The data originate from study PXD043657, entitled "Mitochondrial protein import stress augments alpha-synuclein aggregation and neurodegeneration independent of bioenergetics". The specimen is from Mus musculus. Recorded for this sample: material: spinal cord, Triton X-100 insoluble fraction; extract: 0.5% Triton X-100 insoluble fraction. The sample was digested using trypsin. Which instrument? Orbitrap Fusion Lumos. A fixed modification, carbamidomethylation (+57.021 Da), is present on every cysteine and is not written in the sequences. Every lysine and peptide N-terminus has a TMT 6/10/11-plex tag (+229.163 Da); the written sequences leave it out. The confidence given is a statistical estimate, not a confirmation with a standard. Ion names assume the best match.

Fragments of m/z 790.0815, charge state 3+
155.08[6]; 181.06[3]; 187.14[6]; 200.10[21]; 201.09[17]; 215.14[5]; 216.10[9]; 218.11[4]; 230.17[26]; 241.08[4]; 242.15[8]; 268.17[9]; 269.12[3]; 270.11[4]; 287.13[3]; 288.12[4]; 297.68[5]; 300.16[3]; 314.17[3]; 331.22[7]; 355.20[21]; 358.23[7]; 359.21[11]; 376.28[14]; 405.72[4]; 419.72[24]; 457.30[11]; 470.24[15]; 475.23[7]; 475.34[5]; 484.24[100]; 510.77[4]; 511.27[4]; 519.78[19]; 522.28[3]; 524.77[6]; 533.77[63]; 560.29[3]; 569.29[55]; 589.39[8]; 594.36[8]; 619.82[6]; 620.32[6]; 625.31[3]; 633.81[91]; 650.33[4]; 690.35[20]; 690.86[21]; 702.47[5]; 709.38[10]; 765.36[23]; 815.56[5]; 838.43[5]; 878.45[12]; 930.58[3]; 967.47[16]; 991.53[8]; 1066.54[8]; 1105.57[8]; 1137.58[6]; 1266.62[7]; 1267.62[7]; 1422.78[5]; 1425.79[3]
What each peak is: 218.11 y2 +QA | 358.23 b1 +Q | 457.30 b2 +V | 594.36 b3 +H | 297.68 b3++ | 709.38 b4 +D | 355.20 b4++ | 838.43 b5 +E | 419.72 b5++ | 967.47 b6 +E | 484.24 b6++ | 1066.54 b7 +V | 533.77 b7++ | 1137.58 b8 +A | 569.29 b8++ | 1266.62 b9 +E | 633.81 b9++ | 690.35 b10++ +L | 200.10 y2-H2O | 201.09 y2-NH3 | 287.13 y3-H2O | 288.12 y3-NH3 | 475.23 b6-H2O++ | 524.77 b7-H2O++ | 560.29 b8-H2O++ | 187.14 TL-CO internal | 215.14 TL internal | 216.10 SQ internal | 242.15 LQ internal | 300.16 EVA internal | 314.17 AEL internal | 230.17 cleaved tag | 690.86 b10++ isotope | 1267.62 b9 isotope
Hits:
#1 QVHDEEVAELLATLQASSQA, probability 99%
Mods: only the fixed ones
Precursor error: +4.5 ppm
Explained intensity: 74%
Bonds covered: 11 of 19
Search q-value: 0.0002
Protein's organism: Mus musculus
Order taken from the database: L11-S18, Q19-A20